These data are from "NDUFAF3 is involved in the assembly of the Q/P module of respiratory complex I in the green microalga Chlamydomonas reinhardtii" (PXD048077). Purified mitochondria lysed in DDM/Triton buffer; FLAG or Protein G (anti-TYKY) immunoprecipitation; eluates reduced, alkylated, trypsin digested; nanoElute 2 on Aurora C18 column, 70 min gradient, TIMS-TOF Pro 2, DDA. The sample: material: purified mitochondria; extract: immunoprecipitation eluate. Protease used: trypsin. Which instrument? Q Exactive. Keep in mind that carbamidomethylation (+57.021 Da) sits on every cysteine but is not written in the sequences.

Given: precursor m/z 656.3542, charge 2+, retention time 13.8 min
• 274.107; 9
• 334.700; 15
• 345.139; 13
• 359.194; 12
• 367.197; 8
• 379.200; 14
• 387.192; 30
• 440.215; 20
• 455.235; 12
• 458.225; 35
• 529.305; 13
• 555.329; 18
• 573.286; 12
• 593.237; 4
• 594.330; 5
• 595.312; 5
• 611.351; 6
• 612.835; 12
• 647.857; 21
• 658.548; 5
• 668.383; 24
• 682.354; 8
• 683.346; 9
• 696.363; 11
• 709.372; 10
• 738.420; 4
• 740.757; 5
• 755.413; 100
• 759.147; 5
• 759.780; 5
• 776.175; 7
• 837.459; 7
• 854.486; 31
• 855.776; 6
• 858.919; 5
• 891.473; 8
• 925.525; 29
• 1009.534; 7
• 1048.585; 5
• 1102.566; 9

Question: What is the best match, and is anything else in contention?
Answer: SDALAVSGPNRPK
Estimated confidence: 99%

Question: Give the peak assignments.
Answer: [(274.11, "b3"), (334.70, "y6++"), (359.19, "a4"), (387.19, "b4"), (440.22, "b5-H2O"), (458.23, "b5"), (555.33, "y11++"), (594.33, "y5-NH3"), (611.35, "y5"), (612.84, "y12++"), (668.38, "y6"), (683.35, "b8-H2O"), (755.41, "y7"), (837.46, "y8-NH3"), (854.49, "y8"), (925.53, "y9")]

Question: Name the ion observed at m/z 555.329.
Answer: m/z 555.329 = y11++; the last 11 residues (ALAVSGPNRPK), charge 2+.

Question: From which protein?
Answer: Cilia- and flagella-associated protein 91 (CFAP91, A8IH47), residues 87 to 99; it is shared, with other genes numbering 1.